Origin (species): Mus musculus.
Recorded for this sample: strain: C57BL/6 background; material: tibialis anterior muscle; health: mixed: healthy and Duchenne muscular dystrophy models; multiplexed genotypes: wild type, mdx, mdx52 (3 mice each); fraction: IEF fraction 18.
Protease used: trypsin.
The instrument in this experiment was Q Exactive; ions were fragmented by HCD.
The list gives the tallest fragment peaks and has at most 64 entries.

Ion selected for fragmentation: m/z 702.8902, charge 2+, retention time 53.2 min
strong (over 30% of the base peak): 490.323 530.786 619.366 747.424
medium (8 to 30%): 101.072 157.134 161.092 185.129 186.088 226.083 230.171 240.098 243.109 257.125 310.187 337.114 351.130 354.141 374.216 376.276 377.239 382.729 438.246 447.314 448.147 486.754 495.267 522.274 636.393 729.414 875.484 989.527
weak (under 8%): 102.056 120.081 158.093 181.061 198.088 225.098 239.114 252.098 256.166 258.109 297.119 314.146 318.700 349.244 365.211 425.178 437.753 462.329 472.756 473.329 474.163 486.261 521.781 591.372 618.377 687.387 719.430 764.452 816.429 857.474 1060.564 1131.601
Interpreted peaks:
161.092: y2
377.239: b1
490.323: b2
619.366: b3
747.424: b4
875.484: b5
989.527: b6
1060.564: b7
1131.601: b8
256.166: y3-H2O
729.414: b4-H2O
857.474: b5-H2O
349.244: a1
462.329: a2
591.372: a3
719.430: a4
257.125: NAA internal
314.146: QNA internal
101.072: imm(Q)
102.056: imm(E)
120.081: imm(F)
230.171: cleaved tag
Sequence: [+229.1629]-FLEQQNAALAA
Probability correct: 99%
Modified residues: a TMT 6/10/11-plex tag on the N-terminus
Precursor error: +3.3 ppm
Intensity explained: 45%
Bond coverage: 9 of 10
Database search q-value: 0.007
Protein match: Desmin (Des, P31001)
Position in protein: 127-137
Protein's organism: Mus musculus
Peptide ends: one end was not made by the enzyme
Residues whose order the peaks leave open: none